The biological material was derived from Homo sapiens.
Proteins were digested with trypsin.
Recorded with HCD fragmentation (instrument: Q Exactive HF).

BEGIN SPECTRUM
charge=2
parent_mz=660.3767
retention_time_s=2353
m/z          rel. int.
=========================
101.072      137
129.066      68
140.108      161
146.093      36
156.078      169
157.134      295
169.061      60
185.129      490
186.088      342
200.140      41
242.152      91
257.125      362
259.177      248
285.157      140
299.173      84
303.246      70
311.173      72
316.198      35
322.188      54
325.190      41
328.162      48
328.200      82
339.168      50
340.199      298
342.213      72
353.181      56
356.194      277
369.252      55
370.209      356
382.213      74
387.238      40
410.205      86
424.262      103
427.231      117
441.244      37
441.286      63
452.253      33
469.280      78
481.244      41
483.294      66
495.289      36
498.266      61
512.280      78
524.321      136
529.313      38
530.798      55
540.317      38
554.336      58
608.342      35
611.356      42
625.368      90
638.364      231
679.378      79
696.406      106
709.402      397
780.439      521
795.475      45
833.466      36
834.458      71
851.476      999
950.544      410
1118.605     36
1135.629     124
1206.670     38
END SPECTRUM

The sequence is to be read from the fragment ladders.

The precursor at m/z 660.3767 with charge 2+ has a neutral mass of 1318.739 Da.

y series, reading in from the C-terminus, initial value water plus a proton (19.018):
y1 156.078: +137.060 = H
y 340.199: +184.121 = maybe A + L/I; order not shown
y 524.321: +184.122 = maybe A + L/I; order not shown
y 638.364: +114.043 = N
y 709.402: +71.038 = A
y 780.439: +71.037 = A
y 851.476: +71.037 = A
y 950.544: +99.068 = V
y 1135.629: +185.085 = maybe A + N, or G + Q; order not shown
y 1206.670: +71.041 = A
Last y ion to whole peptide (MH+): 113.08 = L/I

b ions read from the N-terminal end; the starting point is a proton (1.007):
b2 185.129: +184.122 = maybe A + L/I; order not shown
b3 242.152: +57.023 = G
b4 370.209: +128.057 = Q
b5 469.280: +99.071 = V
b6 540.317: +71.037 = A
b7 611.356: +71.039 = A

Together the steps give LAGQVAAAN{184.122}{184.121}H, with each open stretch written as its mass. L is written for L/I.

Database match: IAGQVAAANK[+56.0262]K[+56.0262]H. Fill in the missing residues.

The gap of 184.122 is K[+56.0262], calculated 184.121.
The gap of 184.121 is K[+56.0262], calculated 184.121.
Calculated mass 1318.736 Da; observed 1318.739 Da.

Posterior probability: 90%
Peak annotations: 156.078 = y1, 340.199 = y2, 524.321 = y3, 638.364 = y4, 709.402 = y5, 780.439 = y6, 851.476 = y7, 950.544 = y8, 1135.629 = y10, 1206.670 = y11, 185.129 = b2, 242.152 = b3, 370.209 = b4, 469.280 = b5, 540.317 = b6, 611.356 = b7, 322.188 = y2-H2O, 382.213 = y6-NH3 2+, 834.458 = y7-NH3, 1118.605 = y10-NH3, 353.181 = b4-NH3, 452.253 = b5-NH3, 157.134 = a2, 342.213 = a4, 441.286 = a5, 129.066 = internal AG, 186.088 = internal GQ, 257.125 = internal AGQ, 285.157 = internal GQV, 299.173 = internal NK[+56.0262], 328.162 = internal AAAN, 356.194 = internal AGQV, 369.252 = internal K[+56.0262]K[+56.0262], 441.244 = internal AANK[+56.0262], 483.294 = internal NK[+56.0262]K[+56.0262], 554.336 = internal ANK[+56.0262]K[+56.0262], 101.072 = imm. Q